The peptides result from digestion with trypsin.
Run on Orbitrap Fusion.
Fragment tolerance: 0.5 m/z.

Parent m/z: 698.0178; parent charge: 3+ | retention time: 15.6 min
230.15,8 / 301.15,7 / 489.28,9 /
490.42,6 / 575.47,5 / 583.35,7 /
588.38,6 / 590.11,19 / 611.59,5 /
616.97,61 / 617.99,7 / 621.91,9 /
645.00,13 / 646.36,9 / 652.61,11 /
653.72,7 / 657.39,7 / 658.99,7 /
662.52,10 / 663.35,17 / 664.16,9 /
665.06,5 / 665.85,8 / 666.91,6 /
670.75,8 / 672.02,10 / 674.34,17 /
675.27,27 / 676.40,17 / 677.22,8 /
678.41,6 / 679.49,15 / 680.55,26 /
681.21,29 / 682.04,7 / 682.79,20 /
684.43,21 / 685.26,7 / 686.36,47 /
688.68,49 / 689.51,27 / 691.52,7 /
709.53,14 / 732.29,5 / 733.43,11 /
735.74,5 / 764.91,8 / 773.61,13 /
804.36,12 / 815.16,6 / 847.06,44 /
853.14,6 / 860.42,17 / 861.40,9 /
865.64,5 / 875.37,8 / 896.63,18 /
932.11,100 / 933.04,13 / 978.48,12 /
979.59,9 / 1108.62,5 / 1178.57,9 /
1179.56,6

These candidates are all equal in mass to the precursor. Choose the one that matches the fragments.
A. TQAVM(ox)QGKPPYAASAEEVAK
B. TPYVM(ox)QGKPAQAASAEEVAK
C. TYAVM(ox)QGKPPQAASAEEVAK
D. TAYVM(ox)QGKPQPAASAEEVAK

Final answer: A, TQAVM(ox)QGKPPYAASAEEVAK. Per candidate, the matched b and y ions number 18 for A, 9 for B, 9 for C and 9 for D.

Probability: 99%
Peak assignments: {"y_5": 575.47, "y_6": 646.36, "y_7": 733.43, "y_8": 804.36, "y_9": 875.37, "y_12++": 616.97, "y_13++": 681.21, "y_14++": 709.53, "y_15++": 773.61, "y_16++": 847.06, "y_17++": 896.63, "y_18++": 932.11, "y_18+++": 621.91, "b_2": 230.15, "b_3": 301.15, "b_6": 675.27, "b_7": 732.29, "b_8": 860.42, "b_12++": 645.00, "b_13++": 680.55, "b_6-H2O": 657.39, "b_8 isotope": 861.40}